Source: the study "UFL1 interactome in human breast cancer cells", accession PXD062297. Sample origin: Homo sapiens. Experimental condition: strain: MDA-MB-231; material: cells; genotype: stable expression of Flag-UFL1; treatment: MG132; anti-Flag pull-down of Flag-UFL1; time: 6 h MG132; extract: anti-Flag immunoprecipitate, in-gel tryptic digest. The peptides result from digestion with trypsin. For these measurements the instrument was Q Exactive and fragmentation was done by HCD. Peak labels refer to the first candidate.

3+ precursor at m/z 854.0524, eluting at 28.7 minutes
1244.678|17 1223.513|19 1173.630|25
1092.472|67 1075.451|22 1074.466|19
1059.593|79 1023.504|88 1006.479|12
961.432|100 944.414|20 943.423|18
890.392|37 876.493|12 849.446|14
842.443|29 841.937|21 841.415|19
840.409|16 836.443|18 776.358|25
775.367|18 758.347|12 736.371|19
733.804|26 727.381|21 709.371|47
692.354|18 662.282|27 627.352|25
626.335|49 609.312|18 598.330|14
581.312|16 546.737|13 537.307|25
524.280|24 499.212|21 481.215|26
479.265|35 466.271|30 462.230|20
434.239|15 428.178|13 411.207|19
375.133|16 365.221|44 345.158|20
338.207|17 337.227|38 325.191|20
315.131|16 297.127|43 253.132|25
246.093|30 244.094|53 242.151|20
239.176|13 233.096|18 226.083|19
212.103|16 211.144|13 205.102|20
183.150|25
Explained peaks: [(212.103, "b2"), (297.127, "y2"), (315.131, "internal-NEA"), (325.191, "internal-PIN"), (365.221, "internal-PGPI"), (375.133, "internal-MNE"), (428.178, "b4"), (479.265, "internal-PGPIN"), (499.212, "b5"), (626.335, "internal-PGPINF"), (662.282, "b6"), (758.347, "b7-NH3"), (775.367, "b7"), (890.392, "b8"), (943.423, "b9-H2O"), (961.432, "b9"), (1006.479, "y9-NH3"), (1023.504, "y9"), (1074.466, "b10-H2O"), (1075.451, "b10-NH3"), (1092.472, "b10"), (1223.513, "b11")]
Interpretation: NPTDAYLDAMMNEAPGPINFTMF
Match probability: 99%
Alternative assignments: none in contention
Mods: none
Elemental formula: C113H166N26O36S3
Monoisotopic mass: 2559.1120 Da
Backbone bonds with an ion: 11 of 22
From protein: Myosin regulatory light chain 12B (MYL12B, O14950)
Residues: 64-86
Taxon: Homo sapiens